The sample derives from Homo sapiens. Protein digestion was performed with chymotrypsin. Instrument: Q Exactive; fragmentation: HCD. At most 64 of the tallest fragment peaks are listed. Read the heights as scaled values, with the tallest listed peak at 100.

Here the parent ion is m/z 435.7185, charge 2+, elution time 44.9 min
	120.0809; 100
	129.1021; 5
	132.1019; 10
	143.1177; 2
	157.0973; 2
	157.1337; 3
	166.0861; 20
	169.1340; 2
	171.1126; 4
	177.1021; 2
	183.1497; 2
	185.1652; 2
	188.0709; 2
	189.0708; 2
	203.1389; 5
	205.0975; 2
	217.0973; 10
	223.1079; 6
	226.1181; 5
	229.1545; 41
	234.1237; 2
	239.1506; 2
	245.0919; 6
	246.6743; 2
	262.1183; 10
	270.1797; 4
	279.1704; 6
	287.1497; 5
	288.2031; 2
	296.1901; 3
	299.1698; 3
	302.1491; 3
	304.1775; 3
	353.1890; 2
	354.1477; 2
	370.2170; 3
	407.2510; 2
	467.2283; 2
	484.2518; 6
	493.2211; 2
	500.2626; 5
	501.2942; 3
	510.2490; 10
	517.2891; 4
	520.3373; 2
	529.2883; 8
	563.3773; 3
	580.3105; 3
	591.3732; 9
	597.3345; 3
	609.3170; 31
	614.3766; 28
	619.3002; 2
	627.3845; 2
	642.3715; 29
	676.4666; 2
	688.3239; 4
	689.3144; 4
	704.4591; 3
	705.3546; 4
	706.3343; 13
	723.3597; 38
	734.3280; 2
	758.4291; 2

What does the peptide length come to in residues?
Length: 7 residues.

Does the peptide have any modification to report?
No.

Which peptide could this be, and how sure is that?
1) FNVRMGF [99%]

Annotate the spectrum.
* 120.0809 = immonium F
* 166.0861 = y1
* 189.0708 = internal MG
* 205.0975 = y2-H2O
* 223.1079 = y2
* 234.1237 = a2
* 245.0919 = b2-NH3
* 262.1183 = b2
* 354.1477 = y3
* 370.2170 = internal NVR
* 493.2211 = y4-NH3
* 500.2626 = b4-NH3
* 510.2490 = y4
* 517.2891 = b4
* 609.3170 = y5
* 688.3239 = b6-NH3
* 705.3546 = b6
* 706.3343 = y6-NH3
* 723.3597 = y6